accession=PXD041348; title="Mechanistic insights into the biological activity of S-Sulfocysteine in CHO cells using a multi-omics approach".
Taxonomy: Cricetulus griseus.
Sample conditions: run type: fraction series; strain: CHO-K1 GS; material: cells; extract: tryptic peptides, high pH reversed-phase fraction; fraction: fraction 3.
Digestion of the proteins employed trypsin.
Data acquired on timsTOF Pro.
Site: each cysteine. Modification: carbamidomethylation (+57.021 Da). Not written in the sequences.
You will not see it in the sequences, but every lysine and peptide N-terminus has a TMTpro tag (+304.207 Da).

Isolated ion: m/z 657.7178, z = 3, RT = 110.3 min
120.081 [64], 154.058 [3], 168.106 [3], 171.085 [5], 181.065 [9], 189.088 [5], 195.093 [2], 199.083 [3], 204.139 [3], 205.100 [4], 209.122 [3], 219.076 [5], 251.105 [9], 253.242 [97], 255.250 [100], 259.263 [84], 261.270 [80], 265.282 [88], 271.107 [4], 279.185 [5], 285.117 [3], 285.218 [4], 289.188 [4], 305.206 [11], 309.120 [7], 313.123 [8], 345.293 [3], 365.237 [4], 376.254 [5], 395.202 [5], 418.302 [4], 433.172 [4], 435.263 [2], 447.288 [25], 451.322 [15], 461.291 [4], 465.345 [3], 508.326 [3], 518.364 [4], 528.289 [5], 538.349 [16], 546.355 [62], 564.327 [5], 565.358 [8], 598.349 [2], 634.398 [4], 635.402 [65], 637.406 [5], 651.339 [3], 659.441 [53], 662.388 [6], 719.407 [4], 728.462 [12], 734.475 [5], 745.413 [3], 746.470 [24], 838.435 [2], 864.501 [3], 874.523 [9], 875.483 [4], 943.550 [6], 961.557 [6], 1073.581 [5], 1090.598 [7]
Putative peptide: AAVISQSEFVPSK [99%]
Elemental formula: C77[13C]14H149N17[15N]4O26 | Error: -0.9 ppm | Share of listed intensity explained: 38% | Cleavages seen: 12 of 12 | Precursor neutral mass: 1970.132 Da | Stretches of unproven order: none
Explained peaks:
120.081 [64] = imm F, 154.058 [3] = ?, 168.106 [3] = ?, 171.085 [5] = ?, 181.065 [9] = ?, 189.088 [5] = ?, 195.093 [2] = ?, 199.083 [3] = ?, 204.139 [3] = ?, 205.100 [4] = ?, 209.122 [3] = ?, 219.076 [5] = ?, 251.105 [9] = ?, 253.242 [97] = ?, 255.250 [100] = ?, 259.263 [84] = ?, 261.270 [80] = ?, 265.282 [88] = ?, 271.107 [4] = ?, 279.185 [5] = ?, 285.117 [3] = ?, 285.218 [4] = ?, 289.188 [4] = ?, 305.206 [11] = ?, 309.120 [7] = ?, 313.123 [8] = ?, 345.293 [3] = ?, 365.237 [4] = ?, 376.254 [5] = b1, 395.202 [5] = ?, 418.302 [4] = ?, 433.172 [4] = ?, 435.263 [2] = ?, 447.288 [25] = b2, 451.322 [15] = y1, 461.291 [4] = ?, 465.345 [3] = ?, 508.326 [3] = ?, 518.364 [4] = a3, 528.289 [5] = ?, 538.349 [16] = y2, 546.355 [62] = b3, 564.327 [5] = ?, 565.358 [8] = ?, 598.349 [2] = ?, 634.398 [4] = ?, 635.402 [65] = y3, 637.406 [5] = ?, 651.339 [3] = ?, 659.441 [53] = b4, 662.388 [6] = ?, 719.407 [4] = ?, 728.462 [12] = b5-H2O, 734.475 [5] = y4, 745.413 [3] = ?, 746.470 [24] = b5, 838.435 [2] = ?, 864.501 [3] = y5-NH3, 874.523 [9] = b6, 875.483 [4] = ?, 943.550 [6] = b7-H2O, 961.557 [6] = b7, 1073.581 [5] = b8-NH3, 1090.598 [7] = b8